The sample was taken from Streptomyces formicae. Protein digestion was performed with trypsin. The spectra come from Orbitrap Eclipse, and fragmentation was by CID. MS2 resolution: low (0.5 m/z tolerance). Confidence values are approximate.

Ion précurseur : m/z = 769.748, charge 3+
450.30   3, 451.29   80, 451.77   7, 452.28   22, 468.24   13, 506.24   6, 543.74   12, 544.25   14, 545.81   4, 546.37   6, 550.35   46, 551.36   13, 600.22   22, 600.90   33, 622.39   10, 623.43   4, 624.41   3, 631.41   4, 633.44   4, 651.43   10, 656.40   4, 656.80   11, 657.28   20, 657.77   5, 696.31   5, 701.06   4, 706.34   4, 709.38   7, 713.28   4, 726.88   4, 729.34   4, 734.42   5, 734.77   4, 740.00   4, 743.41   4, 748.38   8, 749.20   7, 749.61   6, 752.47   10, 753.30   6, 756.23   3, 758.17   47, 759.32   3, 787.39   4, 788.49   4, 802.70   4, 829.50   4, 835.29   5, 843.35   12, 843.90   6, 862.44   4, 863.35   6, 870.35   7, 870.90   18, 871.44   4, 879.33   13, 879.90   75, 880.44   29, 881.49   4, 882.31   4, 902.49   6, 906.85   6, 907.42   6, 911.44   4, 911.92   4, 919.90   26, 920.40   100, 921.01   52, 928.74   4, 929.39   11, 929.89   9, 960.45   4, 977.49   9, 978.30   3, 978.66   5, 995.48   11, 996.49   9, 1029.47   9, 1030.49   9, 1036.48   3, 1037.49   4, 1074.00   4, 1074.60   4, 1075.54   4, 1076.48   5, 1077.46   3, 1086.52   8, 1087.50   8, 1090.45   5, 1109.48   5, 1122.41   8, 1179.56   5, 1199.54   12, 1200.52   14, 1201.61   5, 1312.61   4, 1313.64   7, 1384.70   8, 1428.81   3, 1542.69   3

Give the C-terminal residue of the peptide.
Lysine, symbol K.

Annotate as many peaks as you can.
y(1) +K(tmtpro)	451.29
y(2) +V	550.35
y(3) +T	651.43
y(5) +DN	880.44
y(6) +D	995.48
y(14)^2	920.40
b(1) +(tmtpro)-Y	468.24
b(6)	1029.47
b(7) +G	1086.52
b(7)^2	544.25
b(8) +I	1199.54
b(8)^2	600.22
b(9) +I	1312.61
b(9)^2	657.28
b(11) +DD	1542.69
b(13)^2 +NT	879.90
b(14)^2 +V	929.39
y(4)-NH3	748.38
y(5)-H2O	862.44
y(6)-H2O	977.49
b(14)-H2O^2	919.90
b(13)-H2O^2 or b(13)-NH3^2	870.90
y(2) isotope	551.36
y(5) isotope	881.49
y(6)-H2O isotope	978.30
y(6) isotope	996.49

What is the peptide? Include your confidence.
{"(tmtpro)-YPDTTFGIIDDNTVK(tmtpro)": "99%"}

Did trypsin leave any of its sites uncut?
Count: 0.

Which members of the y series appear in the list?
y1, y2, y3, y5, y6 and y14.

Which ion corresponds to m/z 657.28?
The signal at m/z 657.28 corresponds to b(9)^2, namely the first 9 residues (YPDTTFGII), charge 2+.